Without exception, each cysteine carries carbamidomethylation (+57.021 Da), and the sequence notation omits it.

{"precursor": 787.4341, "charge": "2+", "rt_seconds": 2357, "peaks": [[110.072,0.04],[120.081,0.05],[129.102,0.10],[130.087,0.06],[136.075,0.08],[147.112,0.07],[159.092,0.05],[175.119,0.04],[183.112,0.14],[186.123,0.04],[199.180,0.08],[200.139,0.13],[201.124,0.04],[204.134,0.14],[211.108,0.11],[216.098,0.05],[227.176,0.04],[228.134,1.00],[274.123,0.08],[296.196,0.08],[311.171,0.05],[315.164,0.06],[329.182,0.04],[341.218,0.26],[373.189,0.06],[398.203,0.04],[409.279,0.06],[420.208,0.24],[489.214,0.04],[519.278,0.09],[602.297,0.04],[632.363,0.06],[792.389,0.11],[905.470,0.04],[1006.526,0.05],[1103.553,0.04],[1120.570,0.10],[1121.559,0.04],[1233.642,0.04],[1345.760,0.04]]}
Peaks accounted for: 129.102 [y1-H2O]; 130.087 [y1-NH3]; 147.112 [y1]; 186.123 [y2-H2O]; 199.180 [internal-LI-CO]; 200.139 [a2]; 204.134 [y2]; 211.108 [b2-NH3]; 216.098 [internal-NT]; 227.176 [internal-LI]; 228.134 [b2]; 274.123 [internal-LC]; 311.171 [internal-INT-H2O]; 315.164 [y3-H2O]; 329.182 [internal-INT]; 341.218 [b3]; 373.189 [internal-CLV]; 420.208 [y4]; 489.214 [internal-NTLC]; 519.278 [y5]; 632.363 [y6]; 792.389 [y7]; 905.470 [y8]; 1006.526 [y9]; 1103.553 [y10-NH3]; 1120.570 [y10]; 1233.642 [y11]
Plausible peptides:
1. LNLINTLCLVSEGK [0.99]
Modified residues: only the fixed ones; Theoretical neutral mass: 1572.8545 Da; Error: -0.6 ppm; Matched intensity: 81%; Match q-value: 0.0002; Measured neutral mass: 1572.854 Da; Order not shown by the fragments: L1-N2, S11-E12

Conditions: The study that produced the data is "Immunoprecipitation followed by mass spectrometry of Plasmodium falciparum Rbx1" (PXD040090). Organism: Plasmodium falciparum 3D7. Recorded for this sample: genotype: episomal PfRbx1-myc expression; treatment: Myc-Trap immunoprecipitation; extract: anti-Myc immunoprecipitate eluate. The protease used was trypsin. How were the spectra acquired? On Q Exactive HF, using HCD.